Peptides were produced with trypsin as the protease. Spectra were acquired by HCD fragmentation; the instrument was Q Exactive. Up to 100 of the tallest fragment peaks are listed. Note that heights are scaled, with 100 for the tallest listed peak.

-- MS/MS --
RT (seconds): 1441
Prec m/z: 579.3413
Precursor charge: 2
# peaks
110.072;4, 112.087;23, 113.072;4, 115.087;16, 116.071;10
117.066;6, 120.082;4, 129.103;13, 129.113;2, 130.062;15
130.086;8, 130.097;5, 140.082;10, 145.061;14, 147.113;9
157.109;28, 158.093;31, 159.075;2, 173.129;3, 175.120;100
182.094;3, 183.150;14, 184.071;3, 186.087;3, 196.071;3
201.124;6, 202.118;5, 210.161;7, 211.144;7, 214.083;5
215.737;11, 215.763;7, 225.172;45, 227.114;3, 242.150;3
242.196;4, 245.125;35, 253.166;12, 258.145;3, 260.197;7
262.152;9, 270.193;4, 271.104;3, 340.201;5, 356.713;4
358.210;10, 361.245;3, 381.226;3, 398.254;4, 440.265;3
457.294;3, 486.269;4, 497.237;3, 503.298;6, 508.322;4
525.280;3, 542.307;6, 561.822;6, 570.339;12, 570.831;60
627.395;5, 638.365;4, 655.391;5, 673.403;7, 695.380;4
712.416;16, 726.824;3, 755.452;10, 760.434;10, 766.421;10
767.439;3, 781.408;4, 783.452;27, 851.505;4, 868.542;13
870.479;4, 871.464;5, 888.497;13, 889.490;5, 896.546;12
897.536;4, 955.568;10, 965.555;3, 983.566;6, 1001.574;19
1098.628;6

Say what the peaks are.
[(175.12, "y1 +R"), (262.15, "y2 +S"), (503.30, "y5 +GAL"), (673.40, "y7 +GL"), (760.43, "y8 +S"), (888.50, "y9 +Q"), (1001.57, "y10 +I"), (270.19, "b2 +RI"), (398.25, "b3 +Q"), (542.31, "b5 +SG"), (655.39, "b6 +L"), (712.42, "b7 +G"), (356.71, "b7^2"), (783.45, "b8 +A"), (896.55, "b9 +L"), (983.57, "b10 +S"), (157.11, "y1-18"), (158.09, "y1-17"), (245.13, "y2-17"), (358.21, "y3-17"), (486.27, "y5-17"), (870.48, "y9-18"), (871.46, "y9-17"), (253.17, "b2-17"), (381.23, "b3-17"), (525.28, "b5-17"), (638.37, "b6-17"), (695.38, "b7-17"), (766.42, "b8-17"), (440.27, "b9-17^2"), (965.56, "b10-18"), (129.11, "a1"), (242.20, "a2"), (627.40, "a6"), (755.45, "a8"), (868.54, "a9"), (955.57, "a10"), (570.34, "precursor-18^2"), (570.83, "precursor-17^2"), (117.07, "internal SG-28"), (145.06, "internal SG"), (173.13, "internal LS-28"), (201.12, "internal LS"), (242.15, "internal IQ"), (258.15, "internal SGL"), (112.09, "imm(R-17)")]

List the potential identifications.
RIQSGLGALSR
Confidence: 99%

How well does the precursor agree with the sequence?
We calculate m/z 579.3411, so the error is +0.3 ppm.